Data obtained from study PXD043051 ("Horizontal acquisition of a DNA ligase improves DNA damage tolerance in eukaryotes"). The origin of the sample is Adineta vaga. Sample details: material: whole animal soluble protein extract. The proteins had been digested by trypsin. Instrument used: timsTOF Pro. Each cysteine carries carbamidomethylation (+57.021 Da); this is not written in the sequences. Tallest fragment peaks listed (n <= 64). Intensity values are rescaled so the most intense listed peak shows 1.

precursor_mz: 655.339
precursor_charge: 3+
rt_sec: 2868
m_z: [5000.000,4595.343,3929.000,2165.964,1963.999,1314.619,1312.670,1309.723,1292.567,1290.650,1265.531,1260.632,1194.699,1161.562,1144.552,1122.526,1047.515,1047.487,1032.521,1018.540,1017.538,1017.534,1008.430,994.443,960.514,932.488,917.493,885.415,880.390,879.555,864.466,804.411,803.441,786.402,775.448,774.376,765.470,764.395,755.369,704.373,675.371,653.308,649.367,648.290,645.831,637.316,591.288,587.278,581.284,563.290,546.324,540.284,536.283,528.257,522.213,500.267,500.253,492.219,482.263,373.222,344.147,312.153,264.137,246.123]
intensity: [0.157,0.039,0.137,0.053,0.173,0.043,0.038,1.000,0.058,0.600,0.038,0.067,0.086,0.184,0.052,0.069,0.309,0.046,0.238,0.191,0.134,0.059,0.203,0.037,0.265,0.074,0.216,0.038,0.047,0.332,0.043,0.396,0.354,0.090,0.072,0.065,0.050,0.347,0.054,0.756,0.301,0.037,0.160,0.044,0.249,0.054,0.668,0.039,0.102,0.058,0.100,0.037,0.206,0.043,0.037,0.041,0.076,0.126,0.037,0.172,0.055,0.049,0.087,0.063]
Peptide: RGDYVLVEDIEEGDKVK
Match confidence: near certain
Not ruled out: n/a
Mods: none
Theoretical neutral mass: 1962.9898 Da
Share of listed intensity explained: 42%
Bond coverage: 9 of 16
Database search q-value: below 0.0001
Precursor neutral mass: 1962.995 Da
Stretches of unproven order: R1-Y4, G13-K17
Assignments: 546.32 = y5; 675.37 = y6; 804.41 = y7; 917.49 = y8; 1032.52 = y9; 1161.56 = y10; 581.28 = y10++; 1260.63 = y11; 492.22 = b4; 591.29 = b5; 704.37 = b6; 803.44 = b7; 932.49 = b8; 1047.52 = b9; 563.29 = a5; 775.45 = a7; 1964.00 = precursor; 344.15 = internal VED